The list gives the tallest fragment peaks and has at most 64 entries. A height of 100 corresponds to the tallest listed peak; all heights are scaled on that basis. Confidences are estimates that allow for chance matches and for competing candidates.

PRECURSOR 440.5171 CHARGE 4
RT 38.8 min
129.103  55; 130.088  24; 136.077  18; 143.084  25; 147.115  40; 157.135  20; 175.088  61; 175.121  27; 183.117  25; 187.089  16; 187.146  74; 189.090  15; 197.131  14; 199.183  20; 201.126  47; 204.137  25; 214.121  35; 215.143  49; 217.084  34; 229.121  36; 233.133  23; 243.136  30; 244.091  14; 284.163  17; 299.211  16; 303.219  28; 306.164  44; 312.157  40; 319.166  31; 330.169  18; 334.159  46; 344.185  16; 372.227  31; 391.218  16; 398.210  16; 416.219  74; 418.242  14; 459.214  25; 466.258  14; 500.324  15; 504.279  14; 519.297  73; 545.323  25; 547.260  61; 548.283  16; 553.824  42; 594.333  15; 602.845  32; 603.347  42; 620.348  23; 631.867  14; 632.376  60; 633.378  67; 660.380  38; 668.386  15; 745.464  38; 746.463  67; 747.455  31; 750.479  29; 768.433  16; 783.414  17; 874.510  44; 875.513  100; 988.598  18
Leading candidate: AAAILGGVDQIHIKPGAK (99%)
Mods: none
Formula: C79H135N23O22
Precursor mass error: +13.7 ppm
Explained intensity: 18%
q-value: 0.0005
Taxon: Homo sapiens
Specificity: one end was not made by the enzyme
Stretches of unproven order: G7-V8, Q10-I13, P15-A17
Explained peaks:
129.103  55 y1-H2O+; 130.088  24 y1-NH3+; 136.077  18 ?; 143.084  25 b2+; 147.115  40 y1+; 157.135  20 ?; 175.088  61 ?; 175.121  27 ?; 183.117  25 ?; 187.089  16 ?; 187.146  74 ?; 189.090  15 ?; 197.131  14 ?; 199.183  20 ?; 201.126  47 y2-NH3+; 204.137  25 ?; 214.121  35 b3+; 215.143  49 ?; 217.084  34 ?; 229.121  36 ?; 233.133  23 ?; 243.136  30 ?; 244.091  14 ?; 284.163  17 ?; 299.211  16 ?; 303.219  28 ?; 306.164  44 ?; 312.157  40 ?; 319.166  31 ?; 330.169  18 ?; 334.159  46 ?; 344.185  16 ?; 372.227  31 y4+; 391.218  16 ?; 398.210  16 ?; 416.219  74 ?; 418.242  14 ?; 459.214  25 ?; 466.258  14 ?; 500.324  15 y5+; 504.279  14 ?; 519.297  73 ?; 545.323  25 ?; 547.260  61 ?; 548.283  16 ?; 553.824  42 y10++; 594.333  15 ?; 602.845  32 ?; 603.347  42 ?; 620.348  23 ?; 631.867  14 y12++; 632.376  60 ?; 633.378  67 ?; 660.380  38 y13++; 668.386  15 ?; 745.464  38 ?; 746.463  67 ?; 747.455  31 ?; 750.479  29 ?; 768.433  16 b9+; 783.414  17 ?; 874.510  44 ?; 875.513  100 ?; 988.598  18 ?

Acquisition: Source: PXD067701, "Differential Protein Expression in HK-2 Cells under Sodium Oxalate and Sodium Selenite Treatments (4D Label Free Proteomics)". Sample organism: Homo sapiens. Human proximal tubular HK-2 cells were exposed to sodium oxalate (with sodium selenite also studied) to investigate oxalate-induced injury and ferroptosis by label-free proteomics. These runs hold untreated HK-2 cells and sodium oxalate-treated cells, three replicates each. Recorded for this sample: strain: HK-2; material: cells; treatment: sodium oxalate. Proteolytic enzyme: trypsin. Tandem mass spectra were obtained on Q Exactive by means of HCD fragmentation.